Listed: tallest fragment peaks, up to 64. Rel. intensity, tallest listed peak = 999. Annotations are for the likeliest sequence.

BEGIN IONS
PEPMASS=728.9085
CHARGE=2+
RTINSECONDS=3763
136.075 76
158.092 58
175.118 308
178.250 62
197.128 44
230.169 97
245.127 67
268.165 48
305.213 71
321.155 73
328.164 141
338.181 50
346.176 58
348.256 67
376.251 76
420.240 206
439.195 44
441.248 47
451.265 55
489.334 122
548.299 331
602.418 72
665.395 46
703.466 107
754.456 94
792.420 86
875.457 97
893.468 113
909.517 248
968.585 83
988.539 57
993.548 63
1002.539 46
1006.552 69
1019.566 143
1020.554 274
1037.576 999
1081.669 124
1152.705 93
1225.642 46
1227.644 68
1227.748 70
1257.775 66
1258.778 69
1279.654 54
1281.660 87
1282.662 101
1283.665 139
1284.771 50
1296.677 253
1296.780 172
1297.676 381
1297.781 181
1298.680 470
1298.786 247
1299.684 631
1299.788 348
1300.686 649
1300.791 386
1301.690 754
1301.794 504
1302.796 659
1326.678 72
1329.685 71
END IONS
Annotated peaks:
- y1, 175.12
- y2, 338.18
- y3, 451.27
- y5, 665.40
- y7, 909.52
- y8, 1037.58
- b1, 420.24
- b2, 548.30
- b4, 792.42
- b5, 893.47
- b6, 1006.55
- y1-NH3, 158.09
- y2-NH3, 321.16
- y8-H2O, 1019.57
- y8-NH3, 1020.55
- b5-H2O, 875.46
- b6-H2O, 988.54
- int PFT-H2O, 328.16
- int PFT, 346.18
- immonium Y, 136.08
- whole tag, 305.21
Top candidate: [TMTpro]-DQPFTILYR (prob. 99%)
PTMs: a TMTpro tag on the N-terminus | Molecular formula: C62[13C]7H106N14[15N]2O18 | Monoisotopic mass: 1455.8047 Da | Error: -1.5 ppm | Matched intensity: 31% | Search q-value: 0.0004 | Source protein: Fibulin-5 (FBLN5, Q9UBX5) | Protein's organism: Homo sapiens | Residues whose order the peaks leave open: P3-F4

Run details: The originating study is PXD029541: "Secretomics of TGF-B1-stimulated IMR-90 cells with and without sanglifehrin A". The sample under study is from Homo sapiens. Recorded for this sample: strain: IMR-90; material: lung fibroblast culture supernatant (secretome); method: TMT multiplexed, Orbitrap Fusion Lumos; extract: tryptic peptides. Digestion protease: trypsin.